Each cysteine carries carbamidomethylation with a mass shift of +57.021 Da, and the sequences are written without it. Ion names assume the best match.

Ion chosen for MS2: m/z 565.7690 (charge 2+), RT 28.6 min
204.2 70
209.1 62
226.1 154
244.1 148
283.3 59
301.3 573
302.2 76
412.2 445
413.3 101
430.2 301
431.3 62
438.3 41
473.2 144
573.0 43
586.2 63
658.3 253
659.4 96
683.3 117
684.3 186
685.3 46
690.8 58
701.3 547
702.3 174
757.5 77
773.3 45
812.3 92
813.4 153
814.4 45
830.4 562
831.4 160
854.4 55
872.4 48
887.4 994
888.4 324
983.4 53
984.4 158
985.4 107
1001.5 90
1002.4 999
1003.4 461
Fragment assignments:
204.2 y2
430.2 y4
658.3 y6
773.3 y7
830.4 y8
887.4 y9
1002.4 y10
244.1 b2
473.2 b5
586.2 b6
701.3 b7
984.4 b10
412.2 y4-H2O
226.1 b2-H2O
683.3 b7-H2O
684.3 b7-NH3
812.3 b8-H2O
301.3 y3 or b3
813.4 b8-NH3 or y8-NH3
413.3 y4-H2O M+1
431.3 y4 M+1
659.4 y6 M+1
685.3 b7-NH3 M+1
702.3 b7 M+1
831.4 y8 M+1
888.4 y9 M+1
1003.4 y10 M+1
First choice: KN(+0.98)GGDIDEPGK
How sure: 30%
Also possible: something else [70%]

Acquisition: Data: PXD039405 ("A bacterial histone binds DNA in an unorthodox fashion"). Experimental condition: organism: Bdellovibrio bacteriovorus; material: cells; extract: sucrose gradient top fraction (soluble cytosolic proteins); method: LTQ Orbitrap Velos, CID, 120 min stepped gradient. Digestion of the proteins employed trypsin. Dissociation method: CID. Low-resolution MS/MS; allow 0.5 m/z on fragment masses.